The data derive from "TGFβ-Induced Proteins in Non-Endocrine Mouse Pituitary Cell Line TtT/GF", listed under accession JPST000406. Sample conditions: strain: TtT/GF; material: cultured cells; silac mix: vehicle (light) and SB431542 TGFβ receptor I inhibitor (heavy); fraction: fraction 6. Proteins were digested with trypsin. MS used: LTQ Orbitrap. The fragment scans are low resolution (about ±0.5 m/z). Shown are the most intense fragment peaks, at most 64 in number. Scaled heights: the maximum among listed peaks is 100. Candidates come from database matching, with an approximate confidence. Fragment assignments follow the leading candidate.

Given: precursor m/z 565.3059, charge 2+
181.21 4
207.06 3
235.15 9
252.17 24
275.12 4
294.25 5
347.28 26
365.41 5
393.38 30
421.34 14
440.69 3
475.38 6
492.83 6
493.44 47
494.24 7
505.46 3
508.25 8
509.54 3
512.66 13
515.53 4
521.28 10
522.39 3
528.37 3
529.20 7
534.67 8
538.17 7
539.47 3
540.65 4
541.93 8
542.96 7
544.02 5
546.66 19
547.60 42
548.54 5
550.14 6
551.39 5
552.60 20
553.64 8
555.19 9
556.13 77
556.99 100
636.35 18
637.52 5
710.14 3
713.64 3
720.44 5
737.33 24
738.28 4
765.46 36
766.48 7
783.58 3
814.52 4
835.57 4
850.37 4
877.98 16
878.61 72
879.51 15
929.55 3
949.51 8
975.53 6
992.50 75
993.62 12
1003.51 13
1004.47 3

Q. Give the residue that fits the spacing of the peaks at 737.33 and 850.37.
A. Between the peaks lies a gap of 113.04, matching leucine or isoleucine (L/I), for which the residue mass is 113.08.

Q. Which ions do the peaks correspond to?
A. 181.21 = y1 | 235.15 = b2-17 | 252.17 = b2 | 347.28 = b3-18 | 393.38 = y3 | 494.24 = b4 | 556.13 = parent-18^2 | 636.35 = y5 | 637.52 = y5 iso1 | 737.33 = b6 | 738.28 = b6 iso1 | 765.46 = y6 | 766.48 = y6 iso1 | 850.37 = b7 | 878.61 = y7 | 879.51 = y7 iso1 | 949.51 = b8 | 975.53 = y8-17 | 992.50 = y8 | 993.62 = y8 iso1

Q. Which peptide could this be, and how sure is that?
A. HNLEQDLVR(+6.02), firm, 99%

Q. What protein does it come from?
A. Serine/threonine-protein kinase TAO1 (Taok1, Q5F2E8), residues 627 to 635.

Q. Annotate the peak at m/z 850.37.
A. The ion b7 accounts for m/z 850.37: the first 7 residues (HNLEQDL), charge 1+.